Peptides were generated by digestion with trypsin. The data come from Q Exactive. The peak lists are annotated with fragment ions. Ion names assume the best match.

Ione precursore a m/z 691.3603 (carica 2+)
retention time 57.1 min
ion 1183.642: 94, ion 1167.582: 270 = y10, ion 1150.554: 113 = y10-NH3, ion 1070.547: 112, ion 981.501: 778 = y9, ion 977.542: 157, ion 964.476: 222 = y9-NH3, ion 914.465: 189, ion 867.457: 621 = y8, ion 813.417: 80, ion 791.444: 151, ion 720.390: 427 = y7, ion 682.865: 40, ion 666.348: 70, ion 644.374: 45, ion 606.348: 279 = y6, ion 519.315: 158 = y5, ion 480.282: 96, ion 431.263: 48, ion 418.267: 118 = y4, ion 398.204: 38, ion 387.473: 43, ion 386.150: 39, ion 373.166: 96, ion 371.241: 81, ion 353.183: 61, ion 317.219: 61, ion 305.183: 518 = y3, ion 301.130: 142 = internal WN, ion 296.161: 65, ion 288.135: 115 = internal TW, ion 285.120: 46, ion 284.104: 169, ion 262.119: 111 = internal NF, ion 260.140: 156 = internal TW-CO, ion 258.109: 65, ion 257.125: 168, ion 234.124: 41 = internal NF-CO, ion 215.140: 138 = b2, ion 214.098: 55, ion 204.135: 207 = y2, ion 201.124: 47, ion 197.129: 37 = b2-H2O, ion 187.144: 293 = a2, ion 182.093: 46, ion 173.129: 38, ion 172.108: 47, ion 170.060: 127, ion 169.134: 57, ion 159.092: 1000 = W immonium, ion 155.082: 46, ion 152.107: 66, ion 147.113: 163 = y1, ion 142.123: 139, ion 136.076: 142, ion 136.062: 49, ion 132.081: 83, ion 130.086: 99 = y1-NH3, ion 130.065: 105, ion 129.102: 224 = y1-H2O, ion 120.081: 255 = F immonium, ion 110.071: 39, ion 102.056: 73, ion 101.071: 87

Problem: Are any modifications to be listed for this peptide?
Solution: Nope.

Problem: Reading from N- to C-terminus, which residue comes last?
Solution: K = lysine.

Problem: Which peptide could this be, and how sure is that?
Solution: LTWNFNSTITGK (prob. 99%)

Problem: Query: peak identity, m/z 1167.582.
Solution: m/z 1167.582 corresponds to y10, i.e. the last 10 residues (WNFNSTITGK), charge 1+.

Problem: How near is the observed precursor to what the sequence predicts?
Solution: +1.7 ppm, based on a calculated m/z of 691.3592.